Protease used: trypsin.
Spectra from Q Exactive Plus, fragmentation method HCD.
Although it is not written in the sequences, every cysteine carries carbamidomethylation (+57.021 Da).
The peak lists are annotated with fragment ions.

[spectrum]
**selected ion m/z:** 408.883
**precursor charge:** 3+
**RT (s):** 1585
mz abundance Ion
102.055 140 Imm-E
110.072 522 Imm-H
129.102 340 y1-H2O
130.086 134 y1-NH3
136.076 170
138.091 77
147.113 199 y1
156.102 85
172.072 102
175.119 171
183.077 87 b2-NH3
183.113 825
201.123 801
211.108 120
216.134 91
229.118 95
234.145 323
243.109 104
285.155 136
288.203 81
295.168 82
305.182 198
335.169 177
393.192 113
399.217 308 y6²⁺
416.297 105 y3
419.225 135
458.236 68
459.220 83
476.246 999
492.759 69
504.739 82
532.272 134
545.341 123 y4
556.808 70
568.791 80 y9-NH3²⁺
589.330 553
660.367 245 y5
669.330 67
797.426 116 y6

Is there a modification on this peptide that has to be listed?
The answer is no.

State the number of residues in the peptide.
It contains 10 residues.

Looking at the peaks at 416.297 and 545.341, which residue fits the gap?
Gap of 129.044 observed, consistent with residue mass 129.043 for glutamate (E).

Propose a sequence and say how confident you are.
AQEVHDELRK - very strong, 99%

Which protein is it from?
Triosephosphate isomerase, cytosolic (CTIMC, P48491), residues 182 to 191.

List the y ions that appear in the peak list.
y1, y3, y4, y5 and y6.

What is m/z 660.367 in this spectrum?
The peak at m/z 660.367 is the ion y5, which here means the last 5 residues (DELRK), charge 1+.